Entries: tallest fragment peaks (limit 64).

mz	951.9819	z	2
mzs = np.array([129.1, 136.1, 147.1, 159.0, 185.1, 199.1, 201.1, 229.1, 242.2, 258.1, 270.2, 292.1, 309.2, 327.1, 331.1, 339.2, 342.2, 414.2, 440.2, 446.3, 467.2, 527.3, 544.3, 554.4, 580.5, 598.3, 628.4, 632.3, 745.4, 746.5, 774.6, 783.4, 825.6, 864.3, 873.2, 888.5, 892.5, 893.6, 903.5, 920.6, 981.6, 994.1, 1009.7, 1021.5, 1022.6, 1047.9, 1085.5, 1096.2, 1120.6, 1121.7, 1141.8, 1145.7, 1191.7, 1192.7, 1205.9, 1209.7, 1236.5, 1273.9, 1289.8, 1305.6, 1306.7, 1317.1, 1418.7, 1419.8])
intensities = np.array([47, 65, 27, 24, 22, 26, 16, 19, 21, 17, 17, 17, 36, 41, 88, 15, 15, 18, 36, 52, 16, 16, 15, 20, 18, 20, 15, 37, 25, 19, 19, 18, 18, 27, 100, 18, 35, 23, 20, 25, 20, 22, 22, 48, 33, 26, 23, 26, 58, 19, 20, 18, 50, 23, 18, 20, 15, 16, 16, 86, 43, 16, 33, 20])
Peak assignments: 147.1 y1; 331.1 y3; 446.3 y4; 632.3 y5; 745.4 y6; 892.5 y7; 1021.5 y8; 1120.6 y9; 1191.7 y10; 1305.6 y11; 1418.7 y12; 873.2 y15^2+; 598.3 b6; 783.4 b8; 129.1 y1-18; 339.2 b4-18; 467.2 b5-18; 893.6 y7 13C; 1022.6 y8 13C; 1121.7 y9 13C; 1192.7 y10 13C; 1306.7 y11 13C; 1419.8 y12 13C
Plausible peptides:
#1 ASPTQLNAVEFLWDPSK (99%)
Modified residues: none | Error: -1.6 ppm | Matched intensity: 51% | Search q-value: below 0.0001 | Protein: Transcription factor CP2-like protein 1 (Tfcp2l1, Q3UNW5) | Taxon: Mus musculus

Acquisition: The sample was obtained from Mus musculus. Protein cleavage by trypsin. Spectra were acquired by HCD fragmentation; the instrument was Orbitrap Fusion. Fragments were measured at unit resolution, so match them within 0.5 m/z.